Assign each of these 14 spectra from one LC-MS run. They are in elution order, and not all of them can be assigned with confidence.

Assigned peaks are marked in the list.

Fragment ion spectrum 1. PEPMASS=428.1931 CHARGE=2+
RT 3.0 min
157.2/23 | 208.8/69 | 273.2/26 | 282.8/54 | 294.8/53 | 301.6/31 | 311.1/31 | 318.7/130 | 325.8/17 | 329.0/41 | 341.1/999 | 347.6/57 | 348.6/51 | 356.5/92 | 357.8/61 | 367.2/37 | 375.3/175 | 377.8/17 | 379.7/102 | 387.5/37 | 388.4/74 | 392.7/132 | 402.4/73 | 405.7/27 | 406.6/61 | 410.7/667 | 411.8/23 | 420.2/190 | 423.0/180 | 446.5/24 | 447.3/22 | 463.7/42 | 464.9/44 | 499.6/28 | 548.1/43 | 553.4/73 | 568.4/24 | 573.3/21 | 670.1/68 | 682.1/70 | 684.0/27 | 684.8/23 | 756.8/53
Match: unassigned

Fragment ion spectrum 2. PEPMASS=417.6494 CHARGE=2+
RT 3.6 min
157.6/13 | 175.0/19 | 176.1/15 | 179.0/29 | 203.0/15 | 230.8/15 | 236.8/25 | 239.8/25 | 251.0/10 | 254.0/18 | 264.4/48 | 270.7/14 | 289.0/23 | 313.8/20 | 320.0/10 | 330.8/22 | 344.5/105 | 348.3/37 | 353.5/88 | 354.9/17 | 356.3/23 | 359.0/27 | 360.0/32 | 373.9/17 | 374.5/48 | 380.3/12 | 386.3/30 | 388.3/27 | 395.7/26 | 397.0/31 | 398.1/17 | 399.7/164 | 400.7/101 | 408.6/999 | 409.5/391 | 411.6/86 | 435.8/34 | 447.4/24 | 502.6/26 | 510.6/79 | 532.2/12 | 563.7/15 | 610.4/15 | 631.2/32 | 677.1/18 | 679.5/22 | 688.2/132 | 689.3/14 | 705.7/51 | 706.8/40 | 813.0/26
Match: unassigned

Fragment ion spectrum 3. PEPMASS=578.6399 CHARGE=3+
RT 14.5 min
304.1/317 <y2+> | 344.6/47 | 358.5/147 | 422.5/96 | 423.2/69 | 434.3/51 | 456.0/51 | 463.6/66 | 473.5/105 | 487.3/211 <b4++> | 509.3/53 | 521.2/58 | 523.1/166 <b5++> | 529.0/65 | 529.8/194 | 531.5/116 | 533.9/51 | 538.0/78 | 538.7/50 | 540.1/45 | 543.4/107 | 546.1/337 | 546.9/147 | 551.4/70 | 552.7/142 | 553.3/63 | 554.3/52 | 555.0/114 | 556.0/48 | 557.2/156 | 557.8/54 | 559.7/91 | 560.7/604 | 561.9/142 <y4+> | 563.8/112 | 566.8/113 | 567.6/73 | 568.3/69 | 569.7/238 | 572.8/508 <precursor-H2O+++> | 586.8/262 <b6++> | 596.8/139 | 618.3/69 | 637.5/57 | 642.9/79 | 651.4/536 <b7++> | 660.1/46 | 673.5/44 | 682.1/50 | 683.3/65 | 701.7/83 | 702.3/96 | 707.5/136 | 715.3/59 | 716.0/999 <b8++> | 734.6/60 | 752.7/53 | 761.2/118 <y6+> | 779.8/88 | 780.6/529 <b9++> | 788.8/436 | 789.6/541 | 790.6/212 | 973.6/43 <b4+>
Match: [TMT6plex]-K[TMT6plex]EQEAQEEER
Estimated confidence: near certain
Not ruled out: none
Molecular formula: C66[13C]8H122N18[15N]2O27
Explained intensity: 38%
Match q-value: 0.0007
Organism: Mus musculus

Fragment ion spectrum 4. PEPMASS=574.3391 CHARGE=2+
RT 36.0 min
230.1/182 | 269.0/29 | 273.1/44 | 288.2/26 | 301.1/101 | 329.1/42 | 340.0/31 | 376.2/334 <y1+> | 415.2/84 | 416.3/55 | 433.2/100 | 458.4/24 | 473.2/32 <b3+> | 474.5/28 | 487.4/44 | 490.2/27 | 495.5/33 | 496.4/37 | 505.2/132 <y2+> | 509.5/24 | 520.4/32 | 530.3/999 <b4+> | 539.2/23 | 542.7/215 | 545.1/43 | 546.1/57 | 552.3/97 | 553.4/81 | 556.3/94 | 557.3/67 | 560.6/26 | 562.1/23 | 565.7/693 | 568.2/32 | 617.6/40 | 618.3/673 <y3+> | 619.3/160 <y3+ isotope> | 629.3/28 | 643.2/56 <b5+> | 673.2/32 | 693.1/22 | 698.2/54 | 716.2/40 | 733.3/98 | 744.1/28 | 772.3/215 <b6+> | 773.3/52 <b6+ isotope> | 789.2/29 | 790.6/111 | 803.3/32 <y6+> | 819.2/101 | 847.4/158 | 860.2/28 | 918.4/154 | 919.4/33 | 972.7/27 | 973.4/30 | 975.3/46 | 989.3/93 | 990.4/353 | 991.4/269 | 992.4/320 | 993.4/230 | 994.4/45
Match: [TMT6plex]-DAGGIEK[TMT6plex]
Estimated confidence: likely
Not ruled out: none

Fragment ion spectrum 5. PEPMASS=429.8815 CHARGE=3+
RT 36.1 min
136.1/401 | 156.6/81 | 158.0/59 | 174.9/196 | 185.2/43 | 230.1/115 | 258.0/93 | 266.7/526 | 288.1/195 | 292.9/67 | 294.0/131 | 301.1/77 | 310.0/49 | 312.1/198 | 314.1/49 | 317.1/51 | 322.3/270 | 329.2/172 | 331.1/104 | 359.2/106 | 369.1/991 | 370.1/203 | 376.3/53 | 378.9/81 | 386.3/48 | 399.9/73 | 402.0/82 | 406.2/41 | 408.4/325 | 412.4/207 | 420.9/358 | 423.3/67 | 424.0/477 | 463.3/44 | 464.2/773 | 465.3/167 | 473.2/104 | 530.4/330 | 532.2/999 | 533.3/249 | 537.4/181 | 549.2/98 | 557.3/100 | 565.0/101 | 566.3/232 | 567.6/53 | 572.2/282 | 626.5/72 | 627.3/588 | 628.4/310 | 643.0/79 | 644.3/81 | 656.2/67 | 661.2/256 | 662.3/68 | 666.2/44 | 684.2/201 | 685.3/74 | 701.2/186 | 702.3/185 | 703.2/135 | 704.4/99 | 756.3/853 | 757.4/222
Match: no reliable match

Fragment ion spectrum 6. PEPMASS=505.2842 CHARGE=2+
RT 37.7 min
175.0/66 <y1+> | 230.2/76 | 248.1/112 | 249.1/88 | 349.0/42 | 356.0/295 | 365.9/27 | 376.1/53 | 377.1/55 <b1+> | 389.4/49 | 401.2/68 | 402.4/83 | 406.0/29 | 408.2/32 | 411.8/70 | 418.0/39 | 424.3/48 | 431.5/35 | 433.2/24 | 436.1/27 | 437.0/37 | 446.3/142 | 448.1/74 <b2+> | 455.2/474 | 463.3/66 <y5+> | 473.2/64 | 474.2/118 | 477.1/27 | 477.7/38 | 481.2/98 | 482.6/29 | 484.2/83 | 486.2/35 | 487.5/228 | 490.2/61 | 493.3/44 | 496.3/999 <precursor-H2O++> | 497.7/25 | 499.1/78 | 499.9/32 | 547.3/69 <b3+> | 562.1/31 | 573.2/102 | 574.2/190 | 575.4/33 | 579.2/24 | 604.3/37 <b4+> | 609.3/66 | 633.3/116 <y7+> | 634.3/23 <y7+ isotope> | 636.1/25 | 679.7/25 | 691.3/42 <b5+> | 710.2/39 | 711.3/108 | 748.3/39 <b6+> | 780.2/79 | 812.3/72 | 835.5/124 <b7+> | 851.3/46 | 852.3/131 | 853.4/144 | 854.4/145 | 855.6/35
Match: [TMT6plex]-FAVGSGSR
Estimated confidence: very likely
Not ruled out: none
Molecular formula: C41[13C]4H73N12[15N]O13
Explained intensity: 29%
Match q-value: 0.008

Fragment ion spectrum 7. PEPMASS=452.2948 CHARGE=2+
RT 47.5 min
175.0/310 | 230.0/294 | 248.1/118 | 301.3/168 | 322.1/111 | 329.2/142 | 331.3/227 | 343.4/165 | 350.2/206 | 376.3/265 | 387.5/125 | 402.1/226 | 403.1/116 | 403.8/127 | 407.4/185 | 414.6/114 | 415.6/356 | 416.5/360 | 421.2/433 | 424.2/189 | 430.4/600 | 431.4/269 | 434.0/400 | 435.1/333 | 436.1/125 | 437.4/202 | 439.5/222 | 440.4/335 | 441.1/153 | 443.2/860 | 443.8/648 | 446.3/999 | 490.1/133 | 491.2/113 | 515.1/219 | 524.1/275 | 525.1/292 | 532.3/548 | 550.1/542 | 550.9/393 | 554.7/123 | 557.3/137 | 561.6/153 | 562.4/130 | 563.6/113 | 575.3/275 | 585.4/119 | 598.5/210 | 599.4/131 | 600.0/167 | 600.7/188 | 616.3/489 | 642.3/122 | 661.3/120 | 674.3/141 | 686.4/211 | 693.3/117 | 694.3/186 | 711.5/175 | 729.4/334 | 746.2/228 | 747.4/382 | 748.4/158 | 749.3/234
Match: unidentified

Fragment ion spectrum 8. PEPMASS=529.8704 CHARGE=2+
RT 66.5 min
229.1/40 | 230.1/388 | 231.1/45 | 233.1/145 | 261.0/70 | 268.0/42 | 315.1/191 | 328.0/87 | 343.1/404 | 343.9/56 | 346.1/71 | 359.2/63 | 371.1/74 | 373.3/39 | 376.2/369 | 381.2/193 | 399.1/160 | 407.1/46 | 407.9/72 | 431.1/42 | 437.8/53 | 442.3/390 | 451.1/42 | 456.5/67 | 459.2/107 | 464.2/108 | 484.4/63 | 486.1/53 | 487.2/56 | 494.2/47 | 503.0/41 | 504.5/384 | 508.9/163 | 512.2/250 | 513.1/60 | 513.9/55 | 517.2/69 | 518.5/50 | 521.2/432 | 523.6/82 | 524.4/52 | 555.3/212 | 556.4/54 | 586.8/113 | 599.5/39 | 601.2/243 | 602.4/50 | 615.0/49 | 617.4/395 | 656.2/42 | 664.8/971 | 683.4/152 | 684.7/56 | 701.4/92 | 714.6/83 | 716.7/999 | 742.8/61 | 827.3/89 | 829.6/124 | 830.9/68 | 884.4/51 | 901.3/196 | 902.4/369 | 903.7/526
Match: unidentified

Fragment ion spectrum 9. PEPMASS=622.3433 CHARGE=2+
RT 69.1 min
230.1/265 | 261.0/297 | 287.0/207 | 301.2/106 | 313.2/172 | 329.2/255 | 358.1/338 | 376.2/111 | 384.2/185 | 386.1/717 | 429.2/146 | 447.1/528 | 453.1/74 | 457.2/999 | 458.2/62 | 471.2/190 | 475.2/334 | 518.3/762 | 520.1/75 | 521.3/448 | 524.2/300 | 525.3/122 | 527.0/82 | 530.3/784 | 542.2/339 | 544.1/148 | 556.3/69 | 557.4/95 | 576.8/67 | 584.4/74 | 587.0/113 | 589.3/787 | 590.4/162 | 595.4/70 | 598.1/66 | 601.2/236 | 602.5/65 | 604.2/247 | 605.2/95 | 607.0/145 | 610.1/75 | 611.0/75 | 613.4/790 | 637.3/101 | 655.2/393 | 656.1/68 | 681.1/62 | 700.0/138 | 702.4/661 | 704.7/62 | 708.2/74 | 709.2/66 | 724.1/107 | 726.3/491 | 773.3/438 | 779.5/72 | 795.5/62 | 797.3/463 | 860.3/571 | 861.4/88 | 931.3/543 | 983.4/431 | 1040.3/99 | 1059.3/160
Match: none found

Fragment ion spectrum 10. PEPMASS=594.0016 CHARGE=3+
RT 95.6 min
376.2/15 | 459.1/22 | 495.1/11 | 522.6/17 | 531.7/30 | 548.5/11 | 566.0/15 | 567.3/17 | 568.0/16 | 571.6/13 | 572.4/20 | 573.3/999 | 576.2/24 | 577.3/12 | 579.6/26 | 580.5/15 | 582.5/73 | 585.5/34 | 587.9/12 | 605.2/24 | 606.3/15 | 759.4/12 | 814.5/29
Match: none found

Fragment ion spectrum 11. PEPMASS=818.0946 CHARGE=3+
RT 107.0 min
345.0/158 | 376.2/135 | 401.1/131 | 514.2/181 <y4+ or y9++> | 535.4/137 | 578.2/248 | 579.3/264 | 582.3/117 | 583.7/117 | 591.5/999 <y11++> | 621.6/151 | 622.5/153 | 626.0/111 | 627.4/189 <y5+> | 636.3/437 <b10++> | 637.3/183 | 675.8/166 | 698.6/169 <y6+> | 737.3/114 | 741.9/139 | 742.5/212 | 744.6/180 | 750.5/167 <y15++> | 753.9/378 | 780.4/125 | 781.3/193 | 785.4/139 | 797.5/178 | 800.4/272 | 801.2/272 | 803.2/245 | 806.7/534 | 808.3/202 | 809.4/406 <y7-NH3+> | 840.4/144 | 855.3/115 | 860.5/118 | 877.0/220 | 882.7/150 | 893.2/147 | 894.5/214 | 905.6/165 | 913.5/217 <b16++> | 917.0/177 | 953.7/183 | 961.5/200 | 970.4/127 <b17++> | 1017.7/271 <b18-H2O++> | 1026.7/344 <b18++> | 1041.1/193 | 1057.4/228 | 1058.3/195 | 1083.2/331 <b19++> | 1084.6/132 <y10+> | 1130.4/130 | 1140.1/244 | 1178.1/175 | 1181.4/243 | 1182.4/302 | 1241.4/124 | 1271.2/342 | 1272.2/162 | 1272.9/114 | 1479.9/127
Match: [TMT6plex]-VFESTC[Carbamidomethyl]SSGSPGSNQALLLLR
Estimated confidence: very likely
Not ruled out: none
Molecular formula: C102[13C]4H175N28[15N]O35S
Explained intensity: 29%
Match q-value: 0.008
Organism: Mus musculus

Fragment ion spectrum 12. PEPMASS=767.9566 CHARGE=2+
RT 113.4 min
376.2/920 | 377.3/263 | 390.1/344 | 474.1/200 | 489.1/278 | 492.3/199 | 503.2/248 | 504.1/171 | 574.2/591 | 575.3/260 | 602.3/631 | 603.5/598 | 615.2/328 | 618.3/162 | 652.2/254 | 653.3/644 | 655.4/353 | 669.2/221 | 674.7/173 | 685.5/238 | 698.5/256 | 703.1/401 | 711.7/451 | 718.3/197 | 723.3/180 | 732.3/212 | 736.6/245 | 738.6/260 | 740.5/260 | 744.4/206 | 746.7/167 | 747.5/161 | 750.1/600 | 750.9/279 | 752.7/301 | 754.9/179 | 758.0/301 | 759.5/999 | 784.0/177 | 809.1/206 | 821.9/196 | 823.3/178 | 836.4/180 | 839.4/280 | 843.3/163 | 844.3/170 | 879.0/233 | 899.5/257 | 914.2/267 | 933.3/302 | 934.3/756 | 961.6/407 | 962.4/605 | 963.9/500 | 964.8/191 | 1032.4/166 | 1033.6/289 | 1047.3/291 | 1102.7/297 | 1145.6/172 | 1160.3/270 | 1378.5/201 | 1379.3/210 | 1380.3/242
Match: not identified

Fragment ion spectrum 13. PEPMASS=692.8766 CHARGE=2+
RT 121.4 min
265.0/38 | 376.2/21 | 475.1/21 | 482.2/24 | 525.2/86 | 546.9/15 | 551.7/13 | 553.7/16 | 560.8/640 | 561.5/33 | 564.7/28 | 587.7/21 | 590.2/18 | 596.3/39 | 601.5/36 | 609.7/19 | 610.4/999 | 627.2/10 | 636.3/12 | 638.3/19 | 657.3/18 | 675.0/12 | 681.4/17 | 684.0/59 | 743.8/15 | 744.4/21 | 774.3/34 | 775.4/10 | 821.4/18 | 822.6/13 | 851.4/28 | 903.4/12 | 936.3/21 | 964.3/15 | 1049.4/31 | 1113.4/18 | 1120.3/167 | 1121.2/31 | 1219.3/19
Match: none found

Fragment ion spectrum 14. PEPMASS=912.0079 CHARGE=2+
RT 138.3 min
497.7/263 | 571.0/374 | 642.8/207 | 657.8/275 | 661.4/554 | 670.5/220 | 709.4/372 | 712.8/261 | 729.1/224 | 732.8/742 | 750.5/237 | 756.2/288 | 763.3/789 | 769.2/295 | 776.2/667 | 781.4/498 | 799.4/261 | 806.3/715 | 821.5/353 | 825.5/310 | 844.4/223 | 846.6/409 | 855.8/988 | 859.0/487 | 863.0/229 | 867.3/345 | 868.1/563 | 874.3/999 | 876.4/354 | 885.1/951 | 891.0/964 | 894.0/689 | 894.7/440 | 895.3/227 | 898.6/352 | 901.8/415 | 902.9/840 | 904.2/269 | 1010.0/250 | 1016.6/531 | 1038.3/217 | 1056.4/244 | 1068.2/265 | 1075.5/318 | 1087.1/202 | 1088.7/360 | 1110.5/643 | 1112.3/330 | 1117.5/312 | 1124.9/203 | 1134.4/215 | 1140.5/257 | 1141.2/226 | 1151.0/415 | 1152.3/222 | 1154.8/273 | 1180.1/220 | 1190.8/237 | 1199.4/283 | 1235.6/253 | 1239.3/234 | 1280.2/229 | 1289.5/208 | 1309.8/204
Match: unknown

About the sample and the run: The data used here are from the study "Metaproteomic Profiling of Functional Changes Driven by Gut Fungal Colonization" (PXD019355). Source organism: Mus musculus. The sample: material: jejunal tissue. Cleavage enzyme: trypsin. Instrument and fragmentation method: Orbitrap Fusion Lumos, CID. Fragment tolerance: 0.5 m/z.